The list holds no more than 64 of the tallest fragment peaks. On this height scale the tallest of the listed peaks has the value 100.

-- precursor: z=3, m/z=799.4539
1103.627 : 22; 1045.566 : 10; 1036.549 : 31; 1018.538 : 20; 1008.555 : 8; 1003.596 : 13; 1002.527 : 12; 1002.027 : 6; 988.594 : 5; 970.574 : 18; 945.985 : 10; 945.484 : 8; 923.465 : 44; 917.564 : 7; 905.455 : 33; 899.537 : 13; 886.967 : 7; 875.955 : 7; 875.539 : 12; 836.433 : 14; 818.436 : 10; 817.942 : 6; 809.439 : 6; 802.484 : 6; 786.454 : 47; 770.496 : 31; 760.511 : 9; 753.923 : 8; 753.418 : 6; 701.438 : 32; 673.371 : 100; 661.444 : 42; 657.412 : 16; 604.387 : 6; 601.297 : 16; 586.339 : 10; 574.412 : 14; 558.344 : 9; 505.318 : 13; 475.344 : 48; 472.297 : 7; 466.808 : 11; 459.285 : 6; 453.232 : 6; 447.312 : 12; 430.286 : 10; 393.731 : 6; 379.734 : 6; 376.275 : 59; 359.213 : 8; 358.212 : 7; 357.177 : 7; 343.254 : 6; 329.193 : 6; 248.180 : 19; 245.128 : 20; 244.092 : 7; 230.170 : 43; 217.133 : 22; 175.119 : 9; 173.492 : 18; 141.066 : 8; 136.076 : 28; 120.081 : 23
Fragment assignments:
m/z 120.08: imm. F
m/z 136.08: imm. Y
m/z 217.13: internal PF-CO
m/z 230.17: tag ion
m/z 244.09: internal GAD
m/z 245.13: internal PF
m/z 357.18: internal LGAD
m/z 358.21: internal IPF
m/z 359.21: b1
m/z 376.28: y1
m/z 472.30: b2
m/z 475.34: y2
m/z 558.34: a3
m/z 574.41: y3
m/z 586.34: b3
m/z 601.30: internal PFLGAD
m/z 661.44: y4
m/z 673.37: b4
m/z 760.51: y5
m/z 836.43: b5
m/z 875.54: y6
m/z 905.46: b6-H2O
m/z 923.47: b6
m/z 1003.60: y8
m/z 1008.56: a7
m/z 1018.54: b7-H2O
m/z 1036.55: b7
Top hit: [TMT6plex]-ELNSYSIPFLGADVSVVK[TMT6plex], probability 0.99
Elemental formula: C105[13C]8H180N22[15N]2O32
Precursor mass error: -0.2 ppm
Bonds covered: 14 of 17
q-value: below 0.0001
Neutral mass: 2395.340 Da
Stretches of unproven order: P8-L10, G11-A12

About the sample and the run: Derived from Sus scrofa domesticus. The study asks how low cumulative doses of doxorubicin affect the myocardium of pigs with pre-existing left ventricular pressure overload from aortic banding. Sixteen pigs were split into control, doxorubicin, banding and banding plus doxorubicin groups, and the heart tissue was analysed by TMT10plex quantitative proteomics, with groups mixed within each multiplex run. The sample: strain: Large White; material: myocardial tissue. Proteins were subjected to digestion with trypsin. The fragmentation method was HCD, and the measurements were made on Orbitrap Fusion.